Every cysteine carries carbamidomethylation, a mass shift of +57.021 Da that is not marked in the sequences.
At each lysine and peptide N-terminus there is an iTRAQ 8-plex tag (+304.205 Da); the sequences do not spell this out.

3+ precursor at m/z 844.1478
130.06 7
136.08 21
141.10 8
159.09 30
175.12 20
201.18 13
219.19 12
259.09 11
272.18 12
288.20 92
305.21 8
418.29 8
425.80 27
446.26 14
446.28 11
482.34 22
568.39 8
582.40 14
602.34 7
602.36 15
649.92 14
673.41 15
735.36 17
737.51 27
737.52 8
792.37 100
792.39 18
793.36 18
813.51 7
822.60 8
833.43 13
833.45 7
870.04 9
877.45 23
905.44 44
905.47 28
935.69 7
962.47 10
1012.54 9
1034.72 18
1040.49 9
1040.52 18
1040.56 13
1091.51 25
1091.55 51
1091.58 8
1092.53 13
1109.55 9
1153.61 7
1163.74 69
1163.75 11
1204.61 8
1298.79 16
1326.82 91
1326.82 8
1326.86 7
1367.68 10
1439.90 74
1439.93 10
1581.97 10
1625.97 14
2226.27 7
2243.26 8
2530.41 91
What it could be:
1. KIIAEYIWIGGSGMDIR (prob. 99%)
Modified residues: only the fixed ones; Monoisotopic mass: 2529.4239 Da; Precursor mass error: -0.9 ppm; Precursor neutral mass: 2529.422 Da
Matched peaks: {"imm(Y)": 136.08, "imm(W)": 159.09, "y(1)": 175.12, "y(2)": 288.20, "b(2)++": 425.80, "b(3)++": 482.34, "y(7)": 735.36, "b(1)": 737.51, "y(8)": 792.37, "b(8)++": 813.51, "a(2)": 822.60, "b(9)++": 870.04, "y(9)": 905.44, "a(3)": 935.69, "b(4)": 1034.72, "y(10)": 1091.55, "b(5)": 1163.75, "y(11)": 1204.61, "b(6)": 1326.82, "y(12)": 1367.68, "b(7)": 1439.90, "b(8)": 1625.97, "b(15)": 2243.26}
Probable second peptide in the scan: IESEGGYIETWNPNNQEFECAGVALSR (4+, m/z 844.40): y(6) 602.36, y(8) 833.43, b(6) 877.45, y(9) 962.47, b(7) 1040.52

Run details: In terms of species, the sample is from Arachis hypogaea. Recorded for this sample: run type: fraction series; material: shell; extract: high-pH reversed-phase peptide fraction; itraq channels: mixed treatment conditions. Enzyme used for proteolysis: trypsin. Run on TripleTOF 5600.